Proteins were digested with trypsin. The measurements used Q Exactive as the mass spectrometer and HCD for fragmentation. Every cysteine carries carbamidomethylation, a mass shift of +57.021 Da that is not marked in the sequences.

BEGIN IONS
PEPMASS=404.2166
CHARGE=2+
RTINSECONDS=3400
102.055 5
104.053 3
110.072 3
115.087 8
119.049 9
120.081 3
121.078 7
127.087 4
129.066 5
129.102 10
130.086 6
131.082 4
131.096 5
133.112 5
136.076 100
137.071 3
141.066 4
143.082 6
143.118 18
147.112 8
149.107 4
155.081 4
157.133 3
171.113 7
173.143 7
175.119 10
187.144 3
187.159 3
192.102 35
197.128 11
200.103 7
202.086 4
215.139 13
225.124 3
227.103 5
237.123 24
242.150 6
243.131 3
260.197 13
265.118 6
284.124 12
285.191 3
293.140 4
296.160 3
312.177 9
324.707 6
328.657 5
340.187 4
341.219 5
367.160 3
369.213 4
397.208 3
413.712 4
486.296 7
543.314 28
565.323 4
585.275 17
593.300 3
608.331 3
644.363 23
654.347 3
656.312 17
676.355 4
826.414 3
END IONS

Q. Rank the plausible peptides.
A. YTGPELK
Confidence in the match: very strong

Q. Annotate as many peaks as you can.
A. {"Imm-E": 102.055, "y1-H2O": 129.102, "y1-NH3": 130.086, "Imm-Y": 136.076, "y1": 147.112, "a2": 237.123, "y2": 260.197, "b2": 265.118, "int(GPE)": 284.124, "int(PEL)": 340.187, "int(GPEL)": 397.208, "y4": 486.296, "y5": 543.314, "y6": 644.363}

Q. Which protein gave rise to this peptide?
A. Formamidopyrimidine-DNA glycosylase catalytic domain-containing protein (LOC112276680, A0A2K1IHH8), residues 278 to 284; the same sequence is also encoded elsewhere (other genes: 3).

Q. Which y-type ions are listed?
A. y1, y2, y4, y5 and y6.

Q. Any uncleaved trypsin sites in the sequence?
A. No.

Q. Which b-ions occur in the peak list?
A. b2.